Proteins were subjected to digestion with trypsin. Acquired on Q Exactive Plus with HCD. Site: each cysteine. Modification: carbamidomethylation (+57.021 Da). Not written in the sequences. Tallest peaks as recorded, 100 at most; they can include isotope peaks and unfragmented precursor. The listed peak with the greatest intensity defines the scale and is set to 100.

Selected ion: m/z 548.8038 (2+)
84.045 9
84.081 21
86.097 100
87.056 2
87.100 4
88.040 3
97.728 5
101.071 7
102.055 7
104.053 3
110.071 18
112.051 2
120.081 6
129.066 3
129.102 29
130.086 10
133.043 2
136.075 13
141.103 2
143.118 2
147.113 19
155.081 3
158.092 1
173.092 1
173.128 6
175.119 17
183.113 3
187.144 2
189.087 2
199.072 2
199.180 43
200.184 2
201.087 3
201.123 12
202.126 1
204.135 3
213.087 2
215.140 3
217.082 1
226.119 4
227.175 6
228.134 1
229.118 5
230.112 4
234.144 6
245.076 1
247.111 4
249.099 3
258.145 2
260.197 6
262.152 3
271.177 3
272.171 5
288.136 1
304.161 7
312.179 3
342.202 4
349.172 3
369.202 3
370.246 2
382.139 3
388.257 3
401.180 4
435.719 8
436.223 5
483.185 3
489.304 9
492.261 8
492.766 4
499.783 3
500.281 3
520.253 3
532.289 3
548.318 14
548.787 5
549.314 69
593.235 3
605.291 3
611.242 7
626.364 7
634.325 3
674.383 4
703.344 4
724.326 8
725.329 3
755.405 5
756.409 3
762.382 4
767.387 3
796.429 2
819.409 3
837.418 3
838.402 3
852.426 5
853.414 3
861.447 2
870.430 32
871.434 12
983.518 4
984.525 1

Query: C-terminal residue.
The residue is lysine (K).

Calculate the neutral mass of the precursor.
Mass (neutral) 1095.593 Da, computed as (m/z − 1.00728) × 2.

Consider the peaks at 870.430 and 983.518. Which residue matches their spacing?
The gap is 113.088, which matches leucine or isoleucine (L/I), residue mass 113.084.

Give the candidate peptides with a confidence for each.
1. LIDEHTQLK, 99%

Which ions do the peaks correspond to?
{"86.097": "imm. L/I", "199.180": "a2", "870.430": "y7", "129.102": "y1-H2O", "84.081": "imm. K-NH3", "147.113": "y1", "110.071": "imm. H", "201.123": "internal ID-CO", "871.434": "y7 iso1", "130.086": "y1-NH3", "84.045": "imm. E-H2O", "489.304": "y4", "492.261": "y8++", "435.719": "y7++", "102.055": "imm. E", "626.364": "y5", "101.071": "imm. Q", "227.175": "b2", "260.197": "y2", "229.118": "internal ID", "852.426": "y7-H2O", "755.405": "y6", "436.223": "y7++ iso1", "230.112": "internal TQ", "342.202": "b3", "87.100": "imm. L/I iso1", "492.766": "y8++ iso1", "983.518": "y8", "853.414": "y7-NH3", "88.040": "imm. D", "382.139": "internal DEH", "483.185": "internal DEHT", "369.202": "y6-H2O++", "819.409": "b7-H2O", "837.418": "b7", "388.257": "y3", "756.409": "y6 iso1", "200.184": "a2 iso1", "370.246": "y3-H2O", "217.082": "internal DE-CO", "245.076": "internal DE", "984.525": "y8 iso1", "202.126": "internal ID-CO iso1"}

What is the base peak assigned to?
What appears at m/z 86.097 is imm. L/I, namely the immonium ion of leucine or isoleucine.

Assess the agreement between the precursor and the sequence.
Theory gives m/z 548.8035; the error is then +0.6 ppm.